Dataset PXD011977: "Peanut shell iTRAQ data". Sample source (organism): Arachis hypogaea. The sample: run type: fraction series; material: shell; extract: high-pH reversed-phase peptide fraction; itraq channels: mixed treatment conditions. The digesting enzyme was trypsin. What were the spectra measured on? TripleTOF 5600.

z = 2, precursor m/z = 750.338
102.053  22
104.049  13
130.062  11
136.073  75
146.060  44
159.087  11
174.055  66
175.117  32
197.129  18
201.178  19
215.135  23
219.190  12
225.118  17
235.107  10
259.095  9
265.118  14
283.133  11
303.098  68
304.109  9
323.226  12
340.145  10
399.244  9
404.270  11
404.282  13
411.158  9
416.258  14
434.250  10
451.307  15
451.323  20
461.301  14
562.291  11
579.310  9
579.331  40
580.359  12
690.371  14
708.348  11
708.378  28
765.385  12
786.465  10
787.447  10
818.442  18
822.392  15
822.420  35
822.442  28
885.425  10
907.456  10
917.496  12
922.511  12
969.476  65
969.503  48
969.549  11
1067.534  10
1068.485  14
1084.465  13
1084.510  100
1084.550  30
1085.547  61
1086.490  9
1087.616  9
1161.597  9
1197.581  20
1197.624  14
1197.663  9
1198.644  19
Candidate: (ac)-MEIDFNEYQLR
How sure: firm, 99%
Elemental formula: C66H98N16O22S
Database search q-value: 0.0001
Protein match: Phospholipase A-2-activating protein (Ahy_B03g068150, A0A445A8S8)
Protein positions: 1-11
Taxon: Arachis hypogaea
Measured neutral mass: 1498.661 Da
Explained peaks:
136.07 → imm. Y
146.06 → a(1)+
174.06 → b(1)+
175.12 → y(1)+
303.10 → b(2)+
416.26 → y(3)+
562.29 → y(4)-NH3+
579.33 → y(4)+
708.38 → y(5)+
822.42 → y(6)+
969.48 → y(7)+
1084.51 → y(8)+
1197.58 → y(9)+